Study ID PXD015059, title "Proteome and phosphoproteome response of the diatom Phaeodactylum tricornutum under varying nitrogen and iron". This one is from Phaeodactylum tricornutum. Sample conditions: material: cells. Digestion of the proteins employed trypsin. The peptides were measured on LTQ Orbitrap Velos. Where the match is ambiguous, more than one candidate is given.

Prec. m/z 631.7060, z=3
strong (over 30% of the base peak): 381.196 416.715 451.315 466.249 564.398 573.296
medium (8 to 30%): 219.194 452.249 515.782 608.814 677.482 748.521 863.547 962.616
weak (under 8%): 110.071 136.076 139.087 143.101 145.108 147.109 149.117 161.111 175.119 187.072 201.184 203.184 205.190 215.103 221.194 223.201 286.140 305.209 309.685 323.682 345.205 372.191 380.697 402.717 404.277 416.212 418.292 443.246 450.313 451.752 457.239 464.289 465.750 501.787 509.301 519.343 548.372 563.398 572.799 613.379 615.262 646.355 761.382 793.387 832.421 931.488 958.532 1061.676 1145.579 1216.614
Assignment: (itraq8)-FGHDAVVDALLK(itraq8) (99%)
Mods: an iTRAQ 8-plex tag on the N-terminus and an iTRAQ 8-plex tag on K12 | Molecular formula: C73[13C]14H141N21[15N]2O23 | Calculated monoisotopic mass: 1892.0981 Da | Mass error: -1.0 ppm | Explained intensity: 78% | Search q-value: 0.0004 | Species: Phaeodactylum tricornutum | Precursor neutral mass: 1892.096 Da | Order taken from the database: F1-G2
Interpreted peaks: 110.071 is H immonium | 187.072 is internal DA | 215.103 is internal VD | 286.140 is internal DAV | 305.209 is intact tag | 323.682 is b3^2 | 372.191 is b4-18^2 | 381.196 is b4^2 | 416.715 is b5^2 | 451.315 is y1 | 457.239 is b6-18^2 | 466.249 is b6^2 | 509.301 is b2 | 515.782 is b7^2 | 564.398 is y2 | 573.296 is b8^2 | 608.814 is b9^2 | 646.355 is b3 | 677.482 is y3 | 748.521 is y4 | 761.382 is b4 | 832.421 is b5 | 863.547 is y5 | 931.488 is b6 | 962.616 is y6 | 1061.676 is y7 | 1145.579 is b8 | 1216.614 is b9